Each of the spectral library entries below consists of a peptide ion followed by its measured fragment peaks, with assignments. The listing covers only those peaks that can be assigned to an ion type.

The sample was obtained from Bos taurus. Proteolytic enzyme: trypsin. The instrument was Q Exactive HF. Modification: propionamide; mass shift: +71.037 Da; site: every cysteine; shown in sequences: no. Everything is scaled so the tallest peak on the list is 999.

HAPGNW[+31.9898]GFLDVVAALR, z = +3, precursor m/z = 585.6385
143.118/131 = int VA-CO
157.134/115 = int AL-CO
158.092/72 = y1-NH3
159.092/163 = immonium W
169.098/59 = int AP
171.113/101 = int VA
175.119/375 = y1
185.129/80 = int AL
201.124/121 = int LD-CO
209.104/298 = b2
229.119/156 = int LD
233.165/88 = int FL-CO
261.158/59 = int FL
288.204/91 = y2
348.149/119 = b6++
359.239/146 = y3
363.177/74 = b4
376.657/117 = b7++
430.277/543 = y4
477.219/109 = b5
529.346/681 = y5
628.414/399 = y6
743.441/999 = y7
752.309/364 = b7
856.524/462 = y8
871.390/59 = a8
899.377/360 = b8
1127.482/209 = b10
Confidence: 90%